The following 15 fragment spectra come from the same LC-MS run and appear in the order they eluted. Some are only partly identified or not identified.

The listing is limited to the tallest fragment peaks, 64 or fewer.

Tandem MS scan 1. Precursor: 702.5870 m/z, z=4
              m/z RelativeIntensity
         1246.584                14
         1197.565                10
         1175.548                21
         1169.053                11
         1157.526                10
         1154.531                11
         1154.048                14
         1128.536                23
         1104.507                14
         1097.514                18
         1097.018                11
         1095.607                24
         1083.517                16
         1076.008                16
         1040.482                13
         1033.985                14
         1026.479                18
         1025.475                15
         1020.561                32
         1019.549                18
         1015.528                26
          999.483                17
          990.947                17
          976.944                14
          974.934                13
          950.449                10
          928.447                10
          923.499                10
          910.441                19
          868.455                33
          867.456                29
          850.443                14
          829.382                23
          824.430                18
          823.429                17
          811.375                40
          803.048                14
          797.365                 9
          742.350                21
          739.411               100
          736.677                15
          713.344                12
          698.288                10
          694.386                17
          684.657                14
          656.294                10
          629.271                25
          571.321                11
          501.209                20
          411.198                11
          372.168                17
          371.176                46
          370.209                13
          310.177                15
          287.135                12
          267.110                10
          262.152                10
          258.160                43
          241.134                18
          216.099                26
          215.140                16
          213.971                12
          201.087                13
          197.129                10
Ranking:
1. AYHEQLSVAEITNAC[+57.0215]FE[+57.0215]PANQMVK, probability 0.15
2. AYHEQLSVAEITNAC[+57.0215]FEPANQM[+57.0215]VK, probability 0.15
The site of the modification is ambiguous.
Fragment assignments under the best match: b3 at 372.168; b4 at 501.209; b5 at 629.271; b6 at 742.350; b7-H2O at 811.375; b7 at 829.382; b8-H2O at 910.441; b8 at 928.447; b9 at 999.483; b10 at 1128.536; y20++ at 1154.048

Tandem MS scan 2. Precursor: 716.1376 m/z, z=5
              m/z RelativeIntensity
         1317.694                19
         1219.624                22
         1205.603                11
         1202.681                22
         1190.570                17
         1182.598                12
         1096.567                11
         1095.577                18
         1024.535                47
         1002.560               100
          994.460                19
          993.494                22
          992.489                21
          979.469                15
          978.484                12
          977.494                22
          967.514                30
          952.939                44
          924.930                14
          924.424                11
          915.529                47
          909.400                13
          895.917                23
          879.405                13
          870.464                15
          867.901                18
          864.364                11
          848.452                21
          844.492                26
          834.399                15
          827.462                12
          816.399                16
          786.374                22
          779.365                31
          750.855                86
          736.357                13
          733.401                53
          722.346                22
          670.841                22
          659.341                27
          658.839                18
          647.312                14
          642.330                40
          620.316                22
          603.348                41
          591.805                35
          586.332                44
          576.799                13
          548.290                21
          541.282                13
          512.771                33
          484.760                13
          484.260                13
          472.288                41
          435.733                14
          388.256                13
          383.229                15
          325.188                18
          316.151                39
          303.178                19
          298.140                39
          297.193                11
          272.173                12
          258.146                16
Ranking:
1. [+57.0215]-GLTEGLHGFHVHEFGDNTAGC[+57.0215]TSAGPHFNPLSR, probability 0.30
2. GLTEGLHGFH[+57.0215]VHEFGDNTAGC[+57.0215]TSAGPHFNPLSR, probability 0.15
3. GLTEGLH[+57.0215]GFHVHEFGDNTAGC[+57.0215]TSAGPHFNPLSR, probability 0.15
The site of the modification is ambiguous.
Fragment assignments under the best match: internal NPL at 325.188; y7++ at 435.733; y4 at 472.288; y8++ at 484.260; y8++ isotope at 484.760; y9++ at 512.771; y10++ at 548.290; y5 at 586.332; y11++ at 591.805; y12++ at 642.330; y13++ at 722.346; y6 at 733.401; b13++ at 736.357; y14++ at 750.855; y15++ at 786.374; y7 at 870.464; b16++ at 895.917; b17++ at 952.939; y8 at 967.514; b18-H2O++ at 994.460; y9 at 1024.535; y10 at 1095.577; y11 at 1182.598; b11 at 1205.603

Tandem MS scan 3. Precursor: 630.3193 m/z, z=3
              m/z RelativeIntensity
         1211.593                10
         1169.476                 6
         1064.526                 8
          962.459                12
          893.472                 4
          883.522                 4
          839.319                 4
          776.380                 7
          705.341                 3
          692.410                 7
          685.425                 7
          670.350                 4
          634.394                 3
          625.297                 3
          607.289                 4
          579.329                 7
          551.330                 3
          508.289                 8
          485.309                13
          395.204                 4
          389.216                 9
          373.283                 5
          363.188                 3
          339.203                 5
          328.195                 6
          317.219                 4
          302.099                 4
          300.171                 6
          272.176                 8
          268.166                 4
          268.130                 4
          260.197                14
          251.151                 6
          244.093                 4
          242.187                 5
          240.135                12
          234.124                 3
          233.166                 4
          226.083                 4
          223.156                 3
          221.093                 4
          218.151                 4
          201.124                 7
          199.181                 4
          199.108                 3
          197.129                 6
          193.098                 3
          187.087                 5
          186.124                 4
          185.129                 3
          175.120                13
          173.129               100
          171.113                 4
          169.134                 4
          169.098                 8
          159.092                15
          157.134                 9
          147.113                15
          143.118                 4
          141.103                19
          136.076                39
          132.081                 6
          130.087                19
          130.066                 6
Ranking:
1. SIYGEKFEDE[+57.0215]NFILK, probability 0.30
2. SIYGEKFED[+57.0215]ENFILK, probability 0.25
3. SIYGEKFE[+57.0215]DENFILK, probability 0.20
The site of the modification is ambiguous.
Fragment assignments under the best match: y1-NH3 at 130.087; Y immonium at 136.076; y1 at 147.113; a2 at 173.129; internal YG-CO at 193.098; b2 at 201.124; internal YG at 221.093; y2-H2O at 242.187; y2 at 260.197; internal DE[+57.0215] at 302.099; y3 at 373.283; y5 at 634.394; y10++ at 670.350; y8 at 1064.526; y9 at 1211.593

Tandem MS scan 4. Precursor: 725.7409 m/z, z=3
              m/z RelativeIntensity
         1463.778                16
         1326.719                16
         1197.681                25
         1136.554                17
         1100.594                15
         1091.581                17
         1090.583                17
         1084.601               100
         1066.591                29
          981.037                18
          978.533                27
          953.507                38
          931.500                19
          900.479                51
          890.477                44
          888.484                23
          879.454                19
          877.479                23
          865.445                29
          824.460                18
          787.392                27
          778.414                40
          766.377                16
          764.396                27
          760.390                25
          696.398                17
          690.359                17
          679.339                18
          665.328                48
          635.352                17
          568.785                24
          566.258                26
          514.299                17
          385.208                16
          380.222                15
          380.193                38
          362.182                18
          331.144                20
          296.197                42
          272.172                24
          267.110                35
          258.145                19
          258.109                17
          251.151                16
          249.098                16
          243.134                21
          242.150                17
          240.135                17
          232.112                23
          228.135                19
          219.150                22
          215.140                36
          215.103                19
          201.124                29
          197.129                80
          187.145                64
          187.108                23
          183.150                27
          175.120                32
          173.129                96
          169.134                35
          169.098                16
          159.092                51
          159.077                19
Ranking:
1. ITVVDALHEIPVKK[+57.0215]GEGAEL, probability 0.20
2. ITVVDALHEIPVKKGE[+57.0215]GAEL, probability 0.15
The site of the modification is ambiguous.
Fragment assignments under the best match: a2 at 187.145; b2-H2O at 197.129; b2 at 215.140; y2-H2O at 243.134; internal EGA at 258.109; b3-H2O at 296.197; internal LHE-H2O at 362.182; internal LHE at 380.193; internal VVDA at 385.208; b12-H2O++ at 635.352; y7 at 760.390; y15++ at 824.460; y8 at 888.484; y17++ at 931.500; b9 at 978.533; y18++ at 981.037; y10-H2O at 1066.591; y10 at 1084.601; y11 at 1197.681; y12 at 1326.719; y13 at 1463.778

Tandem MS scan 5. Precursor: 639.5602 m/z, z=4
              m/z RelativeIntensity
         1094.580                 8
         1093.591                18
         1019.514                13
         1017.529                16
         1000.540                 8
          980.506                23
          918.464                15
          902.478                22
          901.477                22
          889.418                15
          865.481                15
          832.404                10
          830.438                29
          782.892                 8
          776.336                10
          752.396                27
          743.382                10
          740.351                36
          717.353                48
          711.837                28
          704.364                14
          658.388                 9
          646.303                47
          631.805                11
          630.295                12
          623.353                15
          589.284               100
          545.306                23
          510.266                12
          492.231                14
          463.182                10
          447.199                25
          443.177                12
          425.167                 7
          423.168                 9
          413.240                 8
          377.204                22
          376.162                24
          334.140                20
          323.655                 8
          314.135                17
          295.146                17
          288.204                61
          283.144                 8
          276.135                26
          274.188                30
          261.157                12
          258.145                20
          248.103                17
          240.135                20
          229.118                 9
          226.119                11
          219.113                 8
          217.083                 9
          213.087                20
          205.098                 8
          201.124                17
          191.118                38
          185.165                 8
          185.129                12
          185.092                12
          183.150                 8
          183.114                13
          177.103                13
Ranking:
1. AFDEKLFTFH[+57.0215]ADIC[+57.0215]TLPDTEK, probability 0.35
Fragment assignments: a2 at 191.118; b2 at 219.113; y2-H2O at 258.145; y5++ at 295.146; internal PDT at 314.135; b3 at 334.140; y3 at 377.204; internal PDTE at 443.177; b4 at 463.182; y4 at 492.231; y5 at 589.284; y11++ at 631.805; b6 at 704.364; b12++ at 740.351

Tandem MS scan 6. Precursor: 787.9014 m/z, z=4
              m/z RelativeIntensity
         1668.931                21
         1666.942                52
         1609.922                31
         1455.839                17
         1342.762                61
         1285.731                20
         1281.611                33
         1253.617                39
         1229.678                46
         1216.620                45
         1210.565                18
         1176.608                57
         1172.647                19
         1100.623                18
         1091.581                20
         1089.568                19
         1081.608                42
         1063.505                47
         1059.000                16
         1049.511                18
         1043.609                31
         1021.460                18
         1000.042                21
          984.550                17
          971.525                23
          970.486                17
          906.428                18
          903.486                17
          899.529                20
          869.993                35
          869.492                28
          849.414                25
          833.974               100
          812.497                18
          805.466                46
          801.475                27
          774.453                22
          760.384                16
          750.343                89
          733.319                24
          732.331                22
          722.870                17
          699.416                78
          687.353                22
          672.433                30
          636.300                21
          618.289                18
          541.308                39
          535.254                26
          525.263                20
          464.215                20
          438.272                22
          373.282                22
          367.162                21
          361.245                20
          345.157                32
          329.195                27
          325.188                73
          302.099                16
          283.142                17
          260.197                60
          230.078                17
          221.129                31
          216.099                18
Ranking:
1. YGKDATNVGDEGGFAPNILE[+57.0215]NKEGLELLK, probability 0.50
2. YGKDATNVGDEGGFAPNILENK[+57.0215]EGLELLK, probability 0.20
The site of the modification is ambiguous.
Fragment assignments under the best match: internal TN at 216.099; y2 at 260.197; internal APN at 283.142; internal GDE at 302.099; internal PNI at 325.188; b7-NH3++ at 367.162; y3 at 373.282; internal PNIL at 438.272; b4 at 464.215; b5 at 535.254; b6-H2O at 618.289; b6 at 636.300; y6 at 672.433; b7-H2O at 732.331; b7-NH3 at 733.319; b7 at 750.343; y7 at 801.475; y14++ at 833.974; b8 at 849.414; y15++ at 869.492; y15++ isotope at 869.993; b9 at 906.428; y18++ at 1000.042; b10 at 1021.460; y9 at 1043.609; y10 at 1229.678; y11 at 1342.762; y12 at 1455.839; y14 at 1666.942

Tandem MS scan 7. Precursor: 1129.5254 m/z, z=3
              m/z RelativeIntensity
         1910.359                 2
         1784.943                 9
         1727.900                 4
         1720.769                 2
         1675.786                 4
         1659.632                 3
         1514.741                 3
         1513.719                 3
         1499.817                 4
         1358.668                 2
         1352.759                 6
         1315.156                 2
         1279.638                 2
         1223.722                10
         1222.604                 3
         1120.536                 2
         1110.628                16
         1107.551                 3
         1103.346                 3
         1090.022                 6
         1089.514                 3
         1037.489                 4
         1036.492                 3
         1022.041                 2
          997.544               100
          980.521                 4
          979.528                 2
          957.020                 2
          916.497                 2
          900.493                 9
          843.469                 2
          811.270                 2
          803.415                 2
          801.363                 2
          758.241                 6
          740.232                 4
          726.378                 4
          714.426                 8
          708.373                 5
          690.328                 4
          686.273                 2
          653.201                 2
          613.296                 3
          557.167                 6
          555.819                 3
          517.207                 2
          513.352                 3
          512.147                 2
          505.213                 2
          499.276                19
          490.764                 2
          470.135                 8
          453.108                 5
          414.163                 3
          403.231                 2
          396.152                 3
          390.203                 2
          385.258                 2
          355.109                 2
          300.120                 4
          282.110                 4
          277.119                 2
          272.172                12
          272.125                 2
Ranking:
1. C[+57.0215]N[-17.0265]PDSNSANC[+57.0215]LEEKGPMFELLPGESNKIPR, probability 0.70
Fragment assignments: y2 at 272.172; internal FE at 277.119; internal PDS-H2O at 282.110; internal PDS at 300.120; b3 at 355.109; y3 at 385.258; internal FEL at 390.203; internal PDSN at 414.163; b4-NH3 at 453.108; b4 at 470.135; y9-NH3++ at 490.764; y9++ at 499.276; internal PMFE at 505.213; y4 at 513.352; internal NC[+57.0215]LE at 517.207; y10++ at 555.819; b5 at 557.167; internal PGESNK at 613.296; b6-H2O at 653.201; y6 at 714.426; b7-H2O at 740.232; b7 at 758.241; b8-H2O at 811.270; y7 at 843.469; y8 at 900.493; y17++ at 957.020; y9-H2O at 979.528; y9-NH3 at 980.521; y9 at 997.544; b10 at 1103.346; y10 at 1110.628; y11 at 1223.722; y22++ at 1279.638; y23++ at 1315.156; y12 at 1352.759; y24++ at 1358.668; y13 at 1499.817; b15 at 1659.632; y15 at 1727.900; y16 at 1784.943

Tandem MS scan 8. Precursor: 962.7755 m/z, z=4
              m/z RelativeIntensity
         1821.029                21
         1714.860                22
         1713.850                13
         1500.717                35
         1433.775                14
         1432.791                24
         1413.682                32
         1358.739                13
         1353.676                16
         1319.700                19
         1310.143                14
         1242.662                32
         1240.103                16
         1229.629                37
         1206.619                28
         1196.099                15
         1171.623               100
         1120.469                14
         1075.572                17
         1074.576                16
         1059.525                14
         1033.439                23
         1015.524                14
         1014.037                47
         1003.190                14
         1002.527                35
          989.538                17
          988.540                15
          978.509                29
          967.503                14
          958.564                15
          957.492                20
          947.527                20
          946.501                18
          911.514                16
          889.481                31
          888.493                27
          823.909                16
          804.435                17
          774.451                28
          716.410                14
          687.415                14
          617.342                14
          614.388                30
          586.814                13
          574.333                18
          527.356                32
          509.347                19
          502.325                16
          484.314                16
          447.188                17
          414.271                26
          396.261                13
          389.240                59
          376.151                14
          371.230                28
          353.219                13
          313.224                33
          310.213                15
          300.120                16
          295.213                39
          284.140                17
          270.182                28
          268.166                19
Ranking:
1. AKLTISPDYAYGATGHPGIIPPHATLVFDVELLKLE selected as M+1, probability 0.90
Modified residues: none
Molecular formula: C180H280N42O51
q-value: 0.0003
Fragment assignments: internal PGI at 268.166; b3-H2O at 295.213; internal SPD at 300.120; b3 at 313.224; y3-H2O at 371.230; internal PDY at 376.151; y3 at 389.240; b4-H2O at 396.261; b4 at 414.271; internal PDYA at 447.188; y4-H2O at 484.314; y4 at 502.325; b5-H2O at 509.347; b5 at 527.356; b6 at 614.388; internal PPHATL at 617.342; b16++ at 823.909; b19++ at 957.492; b9 at 989.538; b20++ at 1014.037; y16 at 1821.029

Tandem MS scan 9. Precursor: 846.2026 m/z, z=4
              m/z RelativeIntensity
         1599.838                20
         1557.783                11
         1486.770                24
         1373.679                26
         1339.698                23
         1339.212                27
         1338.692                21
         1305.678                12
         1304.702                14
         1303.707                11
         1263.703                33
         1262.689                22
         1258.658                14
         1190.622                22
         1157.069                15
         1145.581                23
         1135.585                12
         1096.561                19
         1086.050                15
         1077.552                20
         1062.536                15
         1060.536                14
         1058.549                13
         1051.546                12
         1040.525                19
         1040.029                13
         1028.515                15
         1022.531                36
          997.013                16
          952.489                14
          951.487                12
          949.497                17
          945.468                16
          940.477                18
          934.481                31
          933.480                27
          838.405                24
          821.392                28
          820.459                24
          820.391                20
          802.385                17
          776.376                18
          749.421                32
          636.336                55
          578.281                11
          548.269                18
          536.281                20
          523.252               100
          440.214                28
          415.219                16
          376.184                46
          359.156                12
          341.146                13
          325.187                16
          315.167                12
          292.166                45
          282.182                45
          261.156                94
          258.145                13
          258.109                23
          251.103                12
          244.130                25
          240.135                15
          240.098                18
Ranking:
1. SIVDYKPNLDLLEQQH[+57.0215]QLIQEALIFDNK, probability 0.60
2. SIVDYKPNLDLLE[+57.0215]QQHQLIQEALIFDNK, probability 0.15
The site of the modification is ambiguous.
Fragment assignments under the best match: internal EQ-H2O at 240.098; y2-NH3 at 244.130; internal EQ at 258.109; y2 at 261.156; b3-H2O at 282.182; internal YK at 292.166; internal PNL at 325.187; y3-NH3 at 359.156; y3 at 376.184; b4 at 415.219; internal PNLD at 440.214; y4 at 523.252; b5 at 578.281; y5 at 636.336; y6 at 749.421; y7 at 820.459; y8 at 949.497; y16-H2O++ at 997.013; b17++ at 1040.029; b17++ isotope at 1040.525; y9-NH3 at 1060.536; y9 at 1077.552; b18++ at 1096.561; b10 at 1145.581; y10 at 1190.622; b11 at 1258.658; y11 at 1303.707; y11 isotope at 1304.702; y22++ at 1338.692

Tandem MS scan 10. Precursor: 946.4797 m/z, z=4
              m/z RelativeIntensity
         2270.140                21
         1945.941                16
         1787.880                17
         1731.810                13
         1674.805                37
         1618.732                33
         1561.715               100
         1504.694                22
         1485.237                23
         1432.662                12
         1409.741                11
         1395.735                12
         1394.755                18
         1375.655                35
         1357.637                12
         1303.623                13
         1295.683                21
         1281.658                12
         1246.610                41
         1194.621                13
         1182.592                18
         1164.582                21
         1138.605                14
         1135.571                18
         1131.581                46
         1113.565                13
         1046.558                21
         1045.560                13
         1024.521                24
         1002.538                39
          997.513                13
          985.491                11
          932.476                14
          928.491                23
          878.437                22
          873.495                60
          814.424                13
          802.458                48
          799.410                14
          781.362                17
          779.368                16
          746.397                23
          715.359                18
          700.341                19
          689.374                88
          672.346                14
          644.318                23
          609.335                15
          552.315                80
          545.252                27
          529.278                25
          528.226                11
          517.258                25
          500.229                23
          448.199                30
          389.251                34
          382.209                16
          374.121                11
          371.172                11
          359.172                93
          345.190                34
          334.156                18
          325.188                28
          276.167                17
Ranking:
1. [+57.0215]-IPNFWVTTFVNHPQVSALLGEEDEEALHYLTR, probability 0.70
Fragment assignments: y2 at 276.167; internal PQV at 325.188; internal FW at 334.156; y5++ at 345.190; internal PNF at 359.172; internal EED at 374.121; b3 at 382.209; y3 at 389.251; internal NFW at 448.199; b4 at 529.278; internal PNFW at 545.252; y4 at 552.315; internal PNFWV at 644.318; y5-NH3 at 672.346; y5 at 689.374; b5 at 715.359; y13++ at 781.362; y6 at 802.458; b6 at 814.424; y7 at 873.495; y8 at 1002.538; y9-H2O at 1113.565; y9 at 1131.581; y20++ at 1135.571; y10 at 1246.610; y11-H2O at 1357.637; y11 at 1375.655; y26++ at 1485.237; y12 at 1504.694; y13 at 1561.715; y14 at 1674.805; y15 at 1787.880; y17 at 1945.941; y20 at 2270.140

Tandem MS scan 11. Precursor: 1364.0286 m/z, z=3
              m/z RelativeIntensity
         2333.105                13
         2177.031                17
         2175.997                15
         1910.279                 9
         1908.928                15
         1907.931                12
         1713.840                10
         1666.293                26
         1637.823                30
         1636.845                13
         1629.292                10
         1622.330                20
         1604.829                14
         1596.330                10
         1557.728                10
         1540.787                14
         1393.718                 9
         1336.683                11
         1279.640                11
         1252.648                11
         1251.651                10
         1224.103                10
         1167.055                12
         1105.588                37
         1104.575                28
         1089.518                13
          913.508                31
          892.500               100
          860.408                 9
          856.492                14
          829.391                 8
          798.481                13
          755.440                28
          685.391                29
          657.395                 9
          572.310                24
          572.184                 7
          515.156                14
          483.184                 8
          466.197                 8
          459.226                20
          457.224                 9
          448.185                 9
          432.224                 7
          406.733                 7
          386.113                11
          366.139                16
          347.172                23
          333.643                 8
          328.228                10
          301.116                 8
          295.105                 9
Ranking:
1. QAFQGDSIPVFDLLILGVGPDGHTC[+57.0215]SLFPDHPLLQER selected as M+1, probability 0.60
Fragment assignments: internal QGD at 301.116; b3 at 347.172; y3 at 432.224; internal FQGD at 448.185; b4-H2O at 457.224; internal PVFD at 459.226; internal PVFDL at 572.310; internal PVFDLL at 685.391; y6 at 755.440; b8-H2O at 829.391; y7 at 892.500; y9 at 1104.575; y9 isotope at 1105.588; y10 at 1251.651; y10 isotope at 1252.648; y23++ at 1279.640; y19 at 2175.997

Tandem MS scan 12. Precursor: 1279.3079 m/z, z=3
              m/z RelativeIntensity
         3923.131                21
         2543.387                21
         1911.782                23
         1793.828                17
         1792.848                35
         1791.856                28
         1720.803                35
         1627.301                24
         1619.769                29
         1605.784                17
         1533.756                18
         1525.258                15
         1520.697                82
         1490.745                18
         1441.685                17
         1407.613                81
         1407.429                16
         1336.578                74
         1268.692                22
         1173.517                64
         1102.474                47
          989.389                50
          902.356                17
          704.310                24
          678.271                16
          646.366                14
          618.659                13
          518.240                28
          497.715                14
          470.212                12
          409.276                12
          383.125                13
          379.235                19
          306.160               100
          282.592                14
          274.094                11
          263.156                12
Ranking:
1. WEGPLSVSVFAATKEEAQLATVLAYALSSHC[+57.0215]PDMR selected as M+1, probability 0.90
Modified residues: carbamidomethylation on C31
Molecular formula: C170H264N44O53S2
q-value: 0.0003
Protein match: Beta-1,4-glucuronyltransferase 1 (B4GAT1, O43505)
Fragment assignments: y2 at 306.160; y4 at 518.240; y5 at 678.271; y12++ at 704.310; y7 at 902.356; y8 at 989.389; y9 at 1102.474; y10 at 1173.517; y11 at 1336.578; y12 at 1407.613; y13 at 1520.697; y28-NH3++ at 1525.258; y28++ at 1533.756; y14 at 1619.769; y15 at 1720.803; y16 at 1791.856; y16 isotope at 1792.848

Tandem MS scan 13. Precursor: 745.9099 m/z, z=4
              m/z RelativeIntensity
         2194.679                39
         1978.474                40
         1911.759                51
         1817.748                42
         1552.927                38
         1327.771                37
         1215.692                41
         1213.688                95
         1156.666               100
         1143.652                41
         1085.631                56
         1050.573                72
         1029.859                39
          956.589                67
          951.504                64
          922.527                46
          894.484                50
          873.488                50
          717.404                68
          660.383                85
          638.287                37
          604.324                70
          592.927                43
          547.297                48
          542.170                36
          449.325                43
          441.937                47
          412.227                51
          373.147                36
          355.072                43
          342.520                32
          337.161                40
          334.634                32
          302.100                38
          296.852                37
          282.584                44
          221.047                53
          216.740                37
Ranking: unknown

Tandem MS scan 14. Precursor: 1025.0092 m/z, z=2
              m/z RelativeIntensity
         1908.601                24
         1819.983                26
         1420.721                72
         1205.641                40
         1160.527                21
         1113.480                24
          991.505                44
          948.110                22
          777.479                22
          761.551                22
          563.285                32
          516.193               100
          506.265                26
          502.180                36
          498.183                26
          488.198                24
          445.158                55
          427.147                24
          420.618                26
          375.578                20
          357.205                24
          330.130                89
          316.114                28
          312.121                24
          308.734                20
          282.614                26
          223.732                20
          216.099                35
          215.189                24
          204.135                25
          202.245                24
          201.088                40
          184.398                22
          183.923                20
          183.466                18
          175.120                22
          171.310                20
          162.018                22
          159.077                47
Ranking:
1. DAEEAISQTIDTIVDM[+57.0215]IK, probability 0.10
2. DAEEAISQTIDTIVDMIK[+57.0215], probability 0.10
3. DAEEAISQTIDTIVD[+57.0215]MIK, probability 0.10
4. DAEEAISQTID[+57.0215]TIVDMIK, probability 0.05
The site of the modification is ambiguous.
Fragment assignments under the best match: a2 at 159.077; internal AEE-H2O at 312.121; b3 at 316.114; internal AEE at 330.130; b4-H2O at 427.147; b4 at 445.158; a5 at 488.198; b5-H2O at 498.183; b5 at 516.193; y4 at 563.285; y8 at 991.505; y10 at 1205.641; y12 at 1420.721

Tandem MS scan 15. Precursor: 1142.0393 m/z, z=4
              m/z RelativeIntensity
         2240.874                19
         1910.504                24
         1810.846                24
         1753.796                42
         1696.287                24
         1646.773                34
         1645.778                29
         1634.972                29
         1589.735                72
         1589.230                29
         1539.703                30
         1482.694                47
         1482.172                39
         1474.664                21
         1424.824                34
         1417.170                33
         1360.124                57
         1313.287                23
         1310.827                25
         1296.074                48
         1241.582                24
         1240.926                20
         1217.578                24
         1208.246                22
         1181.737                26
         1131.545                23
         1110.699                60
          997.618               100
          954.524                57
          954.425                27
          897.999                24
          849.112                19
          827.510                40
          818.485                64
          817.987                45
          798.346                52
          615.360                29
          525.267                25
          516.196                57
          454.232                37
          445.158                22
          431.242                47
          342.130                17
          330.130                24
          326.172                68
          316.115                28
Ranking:
1. DAEEAISQTIDTIVDMIKNNVEQVC[+57.0215]C[+57.0215]SFEC[+57.0215]QPARGPP[+15.9949]GLR selected as M+1, probability 0.80
2. DAEEAISQTIDTIVDMIKNNVEQVC[+57.0215]C[+57.0215]SFEC[+57.0215]QPARGP[+15.9949]PGLR selected as M+1, probability 0.05
3. DAEEAISQTIDTIVDMIKNNVEQVC[+57.0215]C[+57.0215]SFEC[+57.0215]QP[+15.9949]ARGPPGLR selected as M+1, probability 0.05
The site of the modification is ambiguous.
Protein match: Collagen alpha-1(VI) chain (COL6A1, P12109)
Fragment assignments under the best match: b3 at 316.115; internal AEE at 330.130; b4 at 445.158; b5 at 516.196; y16++ at 954.425; y32+++ at 1240.926; y22++ at 1296.074; y23++ at 1360.124; y25++ at 1482.172; y26++ at 1539.703; y27++ at 1589.230; y27++ isotope at 1589.735; y28++ at 1645.778; y29++ at 1696.287; y30++ at 1753.796

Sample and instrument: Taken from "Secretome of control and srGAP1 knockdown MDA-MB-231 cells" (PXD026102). Species: Homo sapiens. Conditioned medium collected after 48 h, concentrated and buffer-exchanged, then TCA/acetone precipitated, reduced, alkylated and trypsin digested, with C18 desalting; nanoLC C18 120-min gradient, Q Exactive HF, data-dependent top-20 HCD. Experimental condition: strain: MDA-MB-231; material: conditioned medium (secretome); health: breast cancer; time: 48 h conditioning. Digestion protease: trypsin. Instrument for these spectra: Q Exactive HF.